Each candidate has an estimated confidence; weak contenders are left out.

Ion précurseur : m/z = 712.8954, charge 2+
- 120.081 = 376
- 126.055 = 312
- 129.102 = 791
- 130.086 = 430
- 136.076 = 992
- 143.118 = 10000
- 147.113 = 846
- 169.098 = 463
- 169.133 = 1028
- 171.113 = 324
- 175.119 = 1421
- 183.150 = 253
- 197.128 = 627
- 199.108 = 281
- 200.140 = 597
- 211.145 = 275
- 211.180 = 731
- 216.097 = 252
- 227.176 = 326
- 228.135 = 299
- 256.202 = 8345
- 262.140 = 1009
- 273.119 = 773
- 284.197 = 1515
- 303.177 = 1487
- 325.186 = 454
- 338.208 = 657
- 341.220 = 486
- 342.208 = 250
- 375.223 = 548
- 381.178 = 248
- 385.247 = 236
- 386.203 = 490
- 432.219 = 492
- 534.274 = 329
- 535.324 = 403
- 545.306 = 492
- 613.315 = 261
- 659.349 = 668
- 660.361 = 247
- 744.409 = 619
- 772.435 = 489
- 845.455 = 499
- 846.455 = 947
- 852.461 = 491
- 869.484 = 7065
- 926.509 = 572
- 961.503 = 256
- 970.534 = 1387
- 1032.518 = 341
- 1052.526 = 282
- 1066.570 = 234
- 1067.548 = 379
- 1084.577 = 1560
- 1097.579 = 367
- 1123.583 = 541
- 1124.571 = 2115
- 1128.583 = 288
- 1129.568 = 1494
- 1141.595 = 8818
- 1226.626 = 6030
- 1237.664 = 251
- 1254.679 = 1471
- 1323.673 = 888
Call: [+57.0215]-LLGNTPLNLEQR, 80%; else another sequence or form, 20%
Matched peaks: 143.118 a1 | 171.113 b1 | 175.119 y1 | 183.150 int. PL-CO | 199.108 int. TP | 200.140 int. LN-CO | 211.145 int. PL | 216.097 int. NT | 228.135 int. LN | 256.202 a2 | 273.119 int. GNT | 284.197 b2 | 303.177 y2 | 325.186 int. PLN | 341.220 b3 | 386.203 int. LGNT | 432.219 y3 | 534.274 y9-NH3²⁺ | 545.306 y4 | 659.349 y5 | 772.435 y6 | 852.461 y7-NH3 | 869.484 y7 | 970.534 y8 | 1066.570 y9-H2O | 1067.548 y9-NH3 | 1084.577 y9 | 1123.583 y10-H2O | 1124.571 y10-NH3 | 1141.595 y10 | 1237.664 y11-NH3 | 1254.679 y11

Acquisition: The sample was prepared from Mus musculus. Sample conditions: strain: C57BL/6; material: knee joint cartilage; health: osteoarthritis (anterior cruciate ligament transection). Protein digestion was performed with trypsin. Acquired on Q Exactive HF.